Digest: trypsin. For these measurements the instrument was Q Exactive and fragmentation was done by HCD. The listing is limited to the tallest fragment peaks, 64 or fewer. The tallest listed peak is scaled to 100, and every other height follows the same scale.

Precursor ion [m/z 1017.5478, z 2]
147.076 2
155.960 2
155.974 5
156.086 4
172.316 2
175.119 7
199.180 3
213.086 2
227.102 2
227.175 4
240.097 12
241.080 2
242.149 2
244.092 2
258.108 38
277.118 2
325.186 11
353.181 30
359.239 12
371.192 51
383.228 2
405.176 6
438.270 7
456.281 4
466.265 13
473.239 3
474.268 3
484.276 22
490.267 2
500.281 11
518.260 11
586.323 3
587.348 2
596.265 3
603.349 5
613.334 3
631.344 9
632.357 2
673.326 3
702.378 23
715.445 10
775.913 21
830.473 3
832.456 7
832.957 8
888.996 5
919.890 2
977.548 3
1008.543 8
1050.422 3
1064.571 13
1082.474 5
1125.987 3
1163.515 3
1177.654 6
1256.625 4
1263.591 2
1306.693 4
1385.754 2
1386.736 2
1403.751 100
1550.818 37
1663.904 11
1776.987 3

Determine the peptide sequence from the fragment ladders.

The precursor at m/z 1017.5478, charge 2+, has a neutral mass of 2033.081 Da.

From the C-terminus, the y series, with water plus one proton (19.018) as its origin:
y1 175.119: +156.101 = R
y3 359.239: +184.120 = maybe A + L/I; order not shown
y4 474.268: +115.029 = D
y5 587.348: +113.080 = L/I
y6 715.445: +128.097 = K
y7 830.473: +115.028 = D
y8 977.548: +147.075 = F
y9 1064.571: +87.023 = S
y10 1177.654: +113.083 = L/I
y11 1306.693: +129.039 = E
y12 1403.751: +97.058 = P
y13 1550.818: +147.067 = F
y14 1663.904: +113.086 = L/I
y15 1776.987: +113.083 = L/I
Remaining mass between the last y ion and MH+: 257.10 = maybe A + W, or C(+57.02) + P, or E + Q; order not shown

The b ions, taken from the N-terminus, build up from a proton (1.007):
b2 258.108: +257.101 = maybe A + W, or C(+57.02) + P, or E + Q; order not shown
b3 371.192: +113.084 = L/I
b4 484.276: +113.084 = L/I
b5 631.344: +147.068 = F

Together the steps give <257.101>LLFPELSFDKLD<184.120>R, with each open stretch written as its mass. Mass does not tell L from I, so L stands for either.

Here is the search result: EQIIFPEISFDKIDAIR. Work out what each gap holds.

Gap 257.101 -> EQ (257.101)
Gap 184.120 -> AI (184.121)
The peptide's calculated mass is 2033.083 Da.

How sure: confident
Assignments:
* 175.12 = y1
* 199.18 = internal II-CO
* 227.10 = internal PE
* 227.18 = internal II
* 240.10 = b2-H2O
* 241.08 = b2-NH3
* 242.15 = internal QI
* 258.11 = b2
* 353.18 = b3-H2O
* 359.24 = y3
* 371.19 = b3
* 456.28 = a4
* 466.27 = b4-H2O
* 474.27 = y4
* 484.28 = b4
* 587.35 = y5
* 603.35 = a5
* 613.33 = b5-H2O
* 631.34 = b5
* 702.38 = y12++
* 715.45 = y6
* 775.91 = y13++
* 830.47 = y7
* 832.46 = y14++
* 832.96 = y14++ isotope
* 889.00 = y15++
* 977.55 = y8
* 1008.54 = parent-H2O++
* 1064.57 = y9
* 1177.65 = y10
* 1306.69 = y11
* 1386.74 = y12-NH3
* 1403.75 = y12
* 1550.82 = y13
* 1663.90 = y14
* 1776.99 = y15